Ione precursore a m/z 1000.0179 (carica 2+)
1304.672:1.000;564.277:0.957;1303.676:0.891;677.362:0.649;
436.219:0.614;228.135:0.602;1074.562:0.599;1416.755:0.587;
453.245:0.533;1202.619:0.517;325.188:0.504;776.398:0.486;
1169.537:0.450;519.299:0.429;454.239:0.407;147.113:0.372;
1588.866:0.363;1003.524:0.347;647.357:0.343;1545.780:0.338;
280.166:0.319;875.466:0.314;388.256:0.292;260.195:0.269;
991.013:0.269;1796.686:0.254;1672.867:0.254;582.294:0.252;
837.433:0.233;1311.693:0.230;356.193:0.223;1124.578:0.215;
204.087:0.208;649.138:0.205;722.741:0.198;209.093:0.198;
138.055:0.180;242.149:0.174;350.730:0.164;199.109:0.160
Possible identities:
* EPVQQLTQAQVEQMQLK picked at isotope +1 (90%)
Modified residues: none
Chemical formula: C85H144N24O29S
Explained intensity: 76%
Bond coverage: 13 of 16
Protein match: Spermidine synthase (Srm, Q64674)
Residues: 261-277
Species: Mus musculus
Neutral mass: 1998.021 Da (M+1 peak)
Order taken from the database: E1-V3
Annotated peaks: y1 147.113; a2 199.109; b2-H2O 209.093; internal-VQ 228.135; internal-QL 242.149; y2 260.195; internal-PVQ 325.188; internal-VQQ 356.193; y3 388.256; b4-H2O 436.219; internal-PVQQ 453.245; y4 519.299; b5-H2O 564.277; b5 582.294; y5 647.357; b6-H2O 677.362; y6 776.398; y7 875.466; parent-NH3 2+ 991.013; y8 1003.524; y9 1074.562; y10 1202.619; y11 1303.676; y11 isotope 1304.672; y12 1416.755; y14 1672.867

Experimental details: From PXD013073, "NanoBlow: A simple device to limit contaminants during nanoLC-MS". Derived from Mus musculus. Conditions of this sample: material: brain tryptic digest; dose: 100 ng peptide injected. The protease here was trypsin. Spectra were acquired by HCD fragmentation; the instrument was Q Exactive.